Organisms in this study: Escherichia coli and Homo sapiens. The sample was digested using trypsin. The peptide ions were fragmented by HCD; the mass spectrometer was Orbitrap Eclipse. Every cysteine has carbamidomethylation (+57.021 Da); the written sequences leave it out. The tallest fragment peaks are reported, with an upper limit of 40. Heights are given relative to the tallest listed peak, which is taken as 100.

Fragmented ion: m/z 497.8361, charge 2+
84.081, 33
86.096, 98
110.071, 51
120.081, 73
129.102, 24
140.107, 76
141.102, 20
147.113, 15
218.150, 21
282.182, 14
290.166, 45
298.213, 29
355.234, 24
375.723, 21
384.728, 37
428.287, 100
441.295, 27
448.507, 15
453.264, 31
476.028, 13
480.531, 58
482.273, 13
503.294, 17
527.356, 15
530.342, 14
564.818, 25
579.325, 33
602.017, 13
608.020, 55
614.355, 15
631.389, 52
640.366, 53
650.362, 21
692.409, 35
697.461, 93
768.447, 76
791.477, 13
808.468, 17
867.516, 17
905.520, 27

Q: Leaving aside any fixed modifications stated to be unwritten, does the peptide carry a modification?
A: Yes: propionylation on K2.

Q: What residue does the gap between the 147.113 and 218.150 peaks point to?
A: A gap of 71.037 fits alanine (A), residue mass 71.037.

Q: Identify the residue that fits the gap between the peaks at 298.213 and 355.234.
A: Measured gap 57.021 versus residue mass 57.021: a match to glycine (G).

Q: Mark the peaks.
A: 428.287 y4, 86.096 imm(L/I), 697.461 y7, 84.081 imm(K-NH3), 298.213 b2, 441.295 y8^2, 129.102 y1-H2O, 355.234 b3, 218.150 y2, 527.356 y5, 147.113 y1, 282.182 internal-PLA

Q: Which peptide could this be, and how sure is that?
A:
1. LK[Propionyl]GIVPLAK [good]